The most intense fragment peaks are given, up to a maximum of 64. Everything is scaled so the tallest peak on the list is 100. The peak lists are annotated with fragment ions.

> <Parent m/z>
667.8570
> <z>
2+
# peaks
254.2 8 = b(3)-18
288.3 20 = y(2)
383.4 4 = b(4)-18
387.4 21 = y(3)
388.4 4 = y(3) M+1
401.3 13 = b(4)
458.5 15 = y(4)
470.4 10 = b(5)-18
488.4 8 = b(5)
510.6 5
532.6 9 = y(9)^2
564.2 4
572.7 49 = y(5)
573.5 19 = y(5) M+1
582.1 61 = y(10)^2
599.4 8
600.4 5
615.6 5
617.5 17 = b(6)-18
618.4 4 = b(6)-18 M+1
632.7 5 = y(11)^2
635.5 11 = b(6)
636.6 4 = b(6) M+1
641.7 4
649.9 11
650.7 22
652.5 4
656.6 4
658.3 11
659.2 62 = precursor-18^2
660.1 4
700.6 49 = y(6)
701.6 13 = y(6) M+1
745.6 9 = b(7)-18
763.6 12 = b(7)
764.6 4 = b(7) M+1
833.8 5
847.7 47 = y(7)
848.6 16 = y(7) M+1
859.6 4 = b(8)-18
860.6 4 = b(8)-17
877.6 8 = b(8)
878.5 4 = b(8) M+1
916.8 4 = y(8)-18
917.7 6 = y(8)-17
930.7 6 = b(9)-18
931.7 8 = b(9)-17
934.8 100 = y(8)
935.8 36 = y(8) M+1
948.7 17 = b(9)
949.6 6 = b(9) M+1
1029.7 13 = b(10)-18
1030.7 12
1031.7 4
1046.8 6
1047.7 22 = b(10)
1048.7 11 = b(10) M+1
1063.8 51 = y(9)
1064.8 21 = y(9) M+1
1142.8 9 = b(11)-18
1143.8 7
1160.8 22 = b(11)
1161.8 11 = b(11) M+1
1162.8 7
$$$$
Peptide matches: {"ATVESFQNAVLR": "99%"}
Formula: C58H95N17O19
Calculated monoisotopic mass: 1333.6990 Da
Share of listed intensity explained: 87%
Bond coverage: 11 of 11
Observed mass: 1333.699 Da
Cleavage: one end was not made by the enzyme

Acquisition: The sample was prepared from Selaginella moellendorffii. For digestion, trypsin was used. What were the spectra measured on? Orbitrap Fusion Lumos. MS2 resolution: low (0.5 m/z tolerance).